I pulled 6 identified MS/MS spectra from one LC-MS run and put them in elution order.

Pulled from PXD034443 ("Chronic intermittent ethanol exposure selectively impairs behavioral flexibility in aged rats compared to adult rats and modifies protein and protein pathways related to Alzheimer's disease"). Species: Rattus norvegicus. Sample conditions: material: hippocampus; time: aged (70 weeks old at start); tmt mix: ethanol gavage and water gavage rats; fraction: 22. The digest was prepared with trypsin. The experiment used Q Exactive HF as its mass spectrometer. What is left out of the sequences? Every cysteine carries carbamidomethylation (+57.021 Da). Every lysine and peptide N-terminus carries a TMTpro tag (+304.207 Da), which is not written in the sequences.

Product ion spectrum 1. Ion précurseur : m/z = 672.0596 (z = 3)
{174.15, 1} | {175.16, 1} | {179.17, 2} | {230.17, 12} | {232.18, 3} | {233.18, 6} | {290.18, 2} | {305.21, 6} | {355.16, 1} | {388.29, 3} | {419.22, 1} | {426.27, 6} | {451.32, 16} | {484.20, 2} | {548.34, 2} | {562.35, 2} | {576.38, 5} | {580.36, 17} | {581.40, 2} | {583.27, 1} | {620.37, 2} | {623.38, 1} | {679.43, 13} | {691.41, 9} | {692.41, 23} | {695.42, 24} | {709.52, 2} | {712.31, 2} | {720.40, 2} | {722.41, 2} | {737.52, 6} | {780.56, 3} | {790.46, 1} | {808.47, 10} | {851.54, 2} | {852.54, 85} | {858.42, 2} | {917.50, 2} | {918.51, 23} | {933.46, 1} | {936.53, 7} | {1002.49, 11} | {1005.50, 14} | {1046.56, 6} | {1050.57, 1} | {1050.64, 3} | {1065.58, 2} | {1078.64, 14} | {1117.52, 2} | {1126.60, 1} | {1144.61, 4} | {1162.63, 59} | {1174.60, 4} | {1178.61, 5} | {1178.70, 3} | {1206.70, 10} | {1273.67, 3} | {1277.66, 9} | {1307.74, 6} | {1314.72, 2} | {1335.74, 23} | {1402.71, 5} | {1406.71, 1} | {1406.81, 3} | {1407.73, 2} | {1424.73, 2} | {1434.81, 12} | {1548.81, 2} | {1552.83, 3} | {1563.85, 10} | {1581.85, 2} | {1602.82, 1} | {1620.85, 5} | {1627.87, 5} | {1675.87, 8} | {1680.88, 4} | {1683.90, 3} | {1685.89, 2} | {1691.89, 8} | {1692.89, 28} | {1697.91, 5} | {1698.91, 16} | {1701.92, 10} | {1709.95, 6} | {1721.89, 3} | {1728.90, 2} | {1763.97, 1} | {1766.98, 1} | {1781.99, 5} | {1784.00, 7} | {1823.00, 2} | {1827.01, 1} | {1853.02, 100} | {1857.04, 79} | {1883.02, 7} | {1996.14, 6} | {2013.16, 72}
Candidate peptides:
1. KDPEQEVEK - almost certain
Explained intensity: 36% | Protein match: Arsenite-resistance protein 2 (Srrt, A0A8I6AM26) | Organism: Rattus norvegicus | Observed mass: 2013.157 Da
Fragment annotation: 852.54 is b2, 1162.63 is y7, 1335.74 is b6, 580.36 is y2, 451.32 is y1, 1078.64 is b4, 679.43 is y3, 1434.81 is b7, 1563.85 is b8, 1206.70 is b5, 808.47 is y4, 1277.66 is y8, 936.53 is y5, 305.21 is cleaved tag, 1307.74 is a6, 737.52 is b1, 1144.61 is y7-18, 1178.70 is a5, 1050.64 is a4, 1406.81 is a7, 484.20 is internal-PEQE, 1065.58 is y6, 712.31 is internal-PEQEVE, 562.35 is y2-18, 709.52 is a1, 790.46 is y4-18, 355.16 is internal-PEQ, 583.27 is internal-PEQEV

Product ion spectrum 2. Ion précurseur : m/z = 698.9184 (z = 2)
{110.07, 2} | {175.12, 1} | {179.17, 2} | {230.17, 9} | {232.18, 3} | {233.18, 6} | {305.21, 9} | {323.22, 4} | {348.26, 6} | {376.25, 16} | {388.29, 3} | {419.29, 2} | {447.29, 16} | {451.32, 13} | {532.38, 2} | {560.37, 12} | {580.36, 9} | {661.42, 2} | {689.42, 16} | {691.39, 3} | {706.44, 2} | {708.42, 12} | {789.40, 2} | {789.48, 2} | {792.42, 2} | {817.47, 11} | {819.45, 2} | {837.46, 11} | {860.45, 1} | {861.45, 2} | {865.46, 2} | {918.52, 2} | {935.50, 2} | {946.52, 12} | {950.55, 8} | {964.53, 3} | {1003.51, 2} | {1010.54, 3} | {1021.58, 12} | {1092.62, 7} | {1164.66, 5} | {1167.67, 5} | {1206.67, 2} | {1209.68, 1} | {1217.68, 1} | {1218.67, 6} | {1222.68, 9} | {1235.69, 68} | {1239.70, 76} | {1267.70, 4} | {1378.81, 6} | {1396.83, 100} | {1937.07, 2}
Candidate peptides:
1. AALEQEK - almost certain
Explained intensity: 53% | Protein match: Early endosome antigen 1 (Eea1, A0A8I6AIN6) | Organism: Rattus norvegicus | Observed mass: 1395.822 Da
Fragment annotation: 1396.83 is parent, 376.25 is b1, 689.42 is b4, 447.29 is b2, 451.32 is y1, 946.52 is b6, 560.37 is b3, 708.42 is y3, 1021.58 is y6, 837.46 is y4, 817.47 is b5, 305.21 is cleaved tag, 580.36 is y2, 950.55 is y5, 348.26 is a1, 691.39 is y3-17, 661.42 is a4, 918.52 is a6, 819.45 is y4-18, 532.38 is a3, 789.48 is a5, 419.29 is a2

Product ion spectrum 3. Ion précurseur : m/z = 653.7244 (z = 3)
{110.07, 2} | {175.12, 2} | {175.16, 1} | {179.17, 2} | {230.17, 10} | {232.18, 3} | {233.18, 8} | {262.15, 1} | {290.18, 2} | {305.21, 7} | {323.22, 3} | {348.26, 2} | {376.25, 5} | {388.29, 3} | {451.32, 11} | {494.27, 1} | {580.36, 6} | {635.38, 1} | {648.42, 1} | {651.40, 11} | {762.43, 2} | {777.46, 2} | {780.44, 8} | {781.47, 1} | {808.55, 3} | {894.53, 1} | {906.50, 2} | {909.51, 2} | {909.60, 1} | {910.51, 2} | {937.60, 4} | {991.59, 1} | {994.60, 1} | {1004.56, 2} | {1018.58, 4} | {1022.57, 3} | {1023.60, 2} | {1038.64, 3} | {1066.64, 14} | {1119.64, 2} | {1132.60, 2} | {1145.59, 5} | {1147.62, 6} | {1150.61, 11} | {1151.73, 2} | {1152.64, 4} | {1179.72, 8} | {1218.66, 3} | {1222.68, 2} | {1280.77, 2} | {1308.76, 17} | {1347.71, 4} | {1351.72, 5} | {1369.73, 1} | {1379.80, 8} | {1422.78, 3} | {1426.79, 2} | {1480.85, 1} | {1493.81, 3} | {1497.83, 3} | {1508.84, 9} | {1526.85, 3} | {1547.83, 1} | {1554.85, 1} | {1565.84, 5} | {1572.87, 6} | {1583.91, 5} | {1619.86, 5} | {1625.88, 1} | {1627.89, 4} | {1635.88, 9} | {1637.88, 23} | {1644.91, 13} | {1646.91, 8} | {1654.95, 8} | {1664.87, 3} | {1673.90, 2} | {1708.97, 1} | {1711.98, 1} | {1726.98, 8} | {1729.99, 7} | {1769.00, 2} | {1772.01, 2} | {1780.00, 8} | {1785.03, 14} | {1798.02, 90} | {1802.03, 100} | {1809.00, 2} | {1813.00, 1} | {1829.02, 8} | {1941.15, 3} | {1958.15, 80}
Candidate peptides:
1. AKEELEAEK - almost certain
Explained intensity: 20% | Protein match: Nucleoprotein TPR (Tpr, F1MA98) | Organism: Rattus norvegicus | Observed mass: 1958.151 Da
Fragment annotation: 1308.76 is b6, 1066.64 is b4, 651.40 is y3, 451.32 is y1, 1508.84 is b8, 1179.72 is b5, 780.44 is y4, 1379.80 is b7, 305.21 is cleaved tag, 580.36 is y2, 376.25 is b1, 1583.91 is y8, 937.60 is b3, 1022.57 is y6, 1038.64 is a4, 808.55 is b2, 1151.73 is a5, 1280.77 is a6, 348.26 is a1, 762.43 is y4-18, 1004.56 is y6-18, 1480.85 is a8, 909.60 is a3

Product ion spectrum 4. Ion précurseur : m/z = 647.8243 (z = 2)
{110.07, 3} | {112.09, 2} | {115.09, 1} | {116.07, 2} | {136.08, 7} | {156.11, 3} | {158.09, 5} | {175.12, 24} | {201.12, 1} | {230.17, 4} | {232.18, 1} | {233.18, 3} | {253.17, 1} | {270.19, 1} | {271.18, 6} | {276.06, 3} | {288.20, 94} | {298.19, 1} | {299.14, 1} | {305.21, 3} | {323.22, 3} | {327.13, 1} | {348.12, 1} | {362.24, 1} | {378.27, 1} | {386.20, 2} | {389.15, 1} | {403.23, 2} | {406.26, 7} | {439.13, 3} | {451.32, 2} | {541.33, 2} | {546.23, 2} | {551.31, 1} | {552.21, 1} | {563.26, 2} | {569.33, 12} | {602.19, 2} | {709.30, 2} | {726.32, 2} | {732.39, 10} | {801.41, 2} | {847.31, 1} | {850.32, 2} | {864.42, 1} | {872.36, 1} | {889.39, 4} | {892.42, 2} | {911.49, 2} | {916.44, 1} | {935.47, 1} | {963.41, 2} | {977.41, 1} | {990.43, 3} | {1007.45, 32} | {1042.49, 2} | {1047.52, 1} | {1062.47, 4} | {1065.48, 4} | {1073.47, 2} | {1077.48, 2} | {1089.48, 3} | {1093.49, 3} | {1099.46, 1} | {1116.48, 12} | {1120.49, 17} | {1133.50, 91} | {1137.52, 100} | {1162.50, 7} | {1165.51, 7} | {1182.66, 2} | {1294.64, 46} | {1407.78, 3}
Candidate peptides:
1. TYYCDLR - almost certain
Explained intensity: 48% | Protein match: Mitochondrial carrier 2 (Mtch2, A0A8I6AK45) | Organism: Rattus norvegicus | Observed mass: 1293.634 Da
Fragment annotation: 288.20 is y2, 1294.64 is parent, 1007.45 is b5, 175.12 is y1, 569.33 is b2, 732.39 is b3, 406.26 is b1, 136.08 is Y immonium, 271.18 is y2-17, 158.09 is y1-17, 889.39 is y6, 305.21 is cleaved tag, 439.13 is internal-YCD, 892.42 is b4, 726.32 is y5, 546.23 is y4-17, 403.23 is y3, 709.30 is y5-17, 112.09 is R-17 immonium, 541.33 is a2, 386.20 is y3-17, 563.26 is y4, 602.19 is internal-YYCD, 864.42 is a4, 378.27 is a1, 389.15 is internal-CDL, 551.31 is b2-18, 872.36 is y6-17, 270.19 is y2-18, 552.21 is internal-YCDL

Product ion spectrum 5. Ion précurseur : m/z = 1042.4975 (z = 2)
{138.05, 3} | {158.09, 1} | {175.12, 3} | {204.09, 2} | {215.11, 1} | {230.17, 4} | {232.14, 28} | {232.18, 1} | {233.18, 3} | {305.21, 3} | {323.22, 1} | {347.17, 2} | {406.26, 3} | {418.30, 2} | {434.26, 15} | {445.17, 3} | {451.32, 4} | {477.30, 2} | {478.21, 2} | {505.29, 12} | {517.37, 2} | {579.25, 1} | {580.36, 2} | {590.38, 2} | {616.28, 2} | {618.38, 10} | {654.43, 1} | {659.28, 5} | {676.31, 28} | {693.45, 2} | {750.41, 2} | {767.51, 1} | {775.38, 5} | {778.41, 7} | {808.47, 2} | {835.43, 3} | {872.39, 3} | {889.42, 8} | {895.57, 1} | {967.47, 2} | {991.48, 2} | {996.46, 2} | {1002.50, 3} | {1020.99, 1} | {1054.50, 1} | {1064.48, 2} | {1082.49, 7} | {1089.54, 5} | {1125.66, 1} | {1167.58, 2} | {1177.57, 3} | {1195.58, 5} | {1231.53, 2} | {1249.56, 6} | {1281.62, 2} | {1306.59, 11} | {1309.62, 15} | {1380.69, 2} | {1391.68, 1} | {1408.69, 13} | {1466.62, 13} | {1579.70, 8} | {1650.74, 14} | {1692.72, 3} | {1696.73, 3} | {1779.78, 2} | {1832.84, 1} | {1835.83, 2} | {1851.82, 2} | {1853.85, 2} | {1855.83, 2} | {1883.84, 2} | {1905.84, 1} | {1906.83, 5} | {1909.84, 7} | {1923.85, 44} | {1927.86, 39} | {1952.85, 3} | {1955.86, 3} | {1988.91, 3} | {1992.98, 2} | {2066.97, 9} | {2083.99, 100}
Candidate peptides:
1. EALCGCSINVPTMDGR - almost certain
Explained intensity: 67% | Protein match: DnaJ (Hsp40) homolog, subfamily B, member 4 (Dnajb4, A0A9K3Y755) | Organism: Rattus norvegicus | Observed mass: 2082.980 Da
Fragment annotation: 2083.99 is parent, 232.14 is y2, 676.31 is y6, 1309.62 is b9, 434.26 is b1, 1650.74 is y15, 1408.69 is b10, 1466.62 is y13, 505.29 is b2, 1306.59 is y12, 618.38 is b3, 889.42 is y8, 1579.70 is y14, 778.41 is b4, 1082.49 is b7, 1249.56 is y11, 659.28 is y6-17, 775.38 is y7, 1195.58 is b8, 1089.54 is y10, 1002.50 is y9, 305.21 is cleaved tag, 406.26 is a1, 1177.57 is b8-18, 445.17 is internal-PTMD, 872.39 is y8-17, 175.12 is y1, 835.43 is b5, 750.41 is a4, 590.38 is a3, 1064.48 is b7-18, 1835.83 is b14-17, 1167.58 is a8, 1380.69 is a10, 616.28 is y11-18^2, 347.17 is y3, 478.21 is y4, 1281.62 is a9, 477.30 is a2, 1054.50 is a7, 215.11 is y2-17, 158.09 is y1-17, 579.25 is y5

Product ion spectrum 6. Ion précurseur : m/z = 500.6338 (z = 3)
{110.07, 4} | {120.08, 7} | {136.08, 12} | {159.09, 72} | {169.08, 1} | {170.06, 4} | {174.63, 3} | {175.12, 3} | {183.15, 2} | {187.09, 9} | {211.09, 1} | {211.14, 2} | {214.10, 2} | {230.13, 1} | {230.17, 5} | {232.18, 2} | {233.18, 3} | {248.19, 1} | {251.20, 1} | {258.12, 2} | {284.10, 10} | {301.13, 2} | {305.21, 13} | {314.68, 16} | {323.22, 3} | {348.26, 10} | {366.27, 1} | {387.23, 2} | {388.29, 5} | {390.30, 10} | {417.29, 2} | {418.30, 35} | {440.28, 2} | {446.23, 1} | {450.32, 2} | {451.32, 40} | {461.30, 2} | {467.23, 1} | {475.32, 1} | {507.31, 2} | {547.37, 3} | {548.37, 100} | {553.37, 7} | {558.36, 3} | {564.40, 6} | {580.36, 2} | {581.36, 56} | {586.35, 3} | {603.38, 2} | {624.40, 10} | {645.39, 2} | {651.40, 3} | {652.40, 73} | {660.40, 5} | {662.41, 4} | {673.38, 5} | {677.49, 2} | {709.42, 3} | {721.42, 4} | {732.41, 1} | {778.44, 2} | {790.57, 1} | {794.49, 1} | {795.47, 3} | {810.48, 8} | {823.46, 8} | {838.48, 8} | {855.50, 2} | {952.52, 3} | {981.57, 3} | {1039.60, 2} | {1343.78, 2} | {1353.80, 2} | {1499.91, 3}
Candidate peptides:
1. LYAWNPK - almost certain
Explained intensity: 71% | Protein match: Cytoplasmic aconitate hydratase (Aco1, Q63270) | Organism: Rattus norvegicus | Observed mass: 1498.880 Da
Fragment annotation: 548.37 is y2, 652.40 is b3, 159.09 is W immonium, 581.36 is b2, 451.32 is y1, 418.30 is b1, 305.21 is cleaved tag, 136.08 is Y immonium, 624.40 is a3, 390.30 is a1, 810.48 is a4, 838.48 is b4, 553.37 is a2, 662.41 is y3, 952.52 is b5, 301.13 is internal-WN, 258.12 is internal-AW, 645.39 is y3-17, 230.13 is internal-AW-28